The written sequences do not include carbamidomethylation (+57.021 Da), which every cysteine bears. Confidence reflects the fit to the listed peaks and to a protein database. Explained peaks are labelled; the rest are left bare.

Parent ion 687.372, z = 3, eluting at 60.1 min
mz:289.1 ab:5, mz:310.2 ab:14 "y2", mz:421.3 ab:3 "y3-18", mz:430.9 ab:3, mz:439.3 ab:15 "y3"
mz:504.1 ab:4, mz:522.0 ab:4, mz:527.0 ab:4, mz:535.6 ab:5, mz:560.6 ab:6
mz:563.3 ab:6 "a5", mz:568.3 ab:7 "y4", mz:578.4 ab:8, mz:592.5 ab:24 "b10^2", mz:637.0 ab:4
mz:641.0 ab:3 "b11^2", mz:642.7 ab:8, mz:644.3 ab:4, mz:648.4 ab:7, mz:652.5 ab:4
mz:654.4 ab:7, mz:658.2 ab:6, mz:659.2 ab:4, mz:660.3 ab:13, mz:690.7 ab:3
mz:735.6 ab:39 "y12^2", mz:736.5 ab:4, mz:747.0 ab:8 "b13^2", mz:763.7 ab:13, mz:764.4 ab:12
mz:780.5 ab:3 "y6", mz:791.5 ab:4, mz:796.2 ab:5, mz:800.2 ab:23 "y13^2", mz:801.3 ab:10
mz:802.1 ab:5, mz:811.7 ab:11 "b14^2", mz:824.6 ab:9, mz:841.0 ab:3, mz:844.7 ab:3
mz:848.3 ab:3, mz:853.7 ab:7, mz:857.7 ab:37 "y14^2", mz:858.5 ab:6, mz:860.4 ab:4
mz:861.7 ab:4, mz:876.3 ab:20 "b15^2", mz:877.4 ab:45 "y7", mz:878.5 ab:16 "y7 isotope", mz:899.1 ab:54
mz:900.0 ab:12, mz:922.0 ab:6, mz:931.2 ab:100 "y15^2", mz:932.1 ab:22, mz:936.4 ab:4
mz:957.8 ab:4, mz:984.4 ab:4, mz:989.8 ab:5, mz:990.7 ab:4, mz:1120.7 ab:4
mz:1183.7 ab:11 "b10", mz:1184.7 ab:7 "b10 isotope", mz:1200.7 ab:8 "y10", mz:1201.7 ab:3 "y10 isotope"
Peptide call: AKM(ox)DELRPLIPVLEEYK
ID confidence: confident, 99%
Mods: oxidation on M3 | Calculated monoisotopic mass: 2059.1024 Da | Matched intensity: 57% | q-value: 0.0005 | Order taken from the database: A1-K2, L6-R7, P8-I10, V12-L13, Y16-K17

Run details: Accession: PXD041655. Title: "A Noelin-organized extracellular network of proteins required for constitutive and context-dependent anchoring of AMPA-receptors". Organisms in this study: Mus musculus and Rattus norvegicus. Sample details: method: Orbitrap Elite, nanoLC-MS/MS, CID top-10, positive; genotype: wild type; treatment: affinity purification with anti-His-tag antibody. The protease used was trypsin. Peptide fragmentation: CID. The fragment scans are low resolution (about ±0.5 m/z).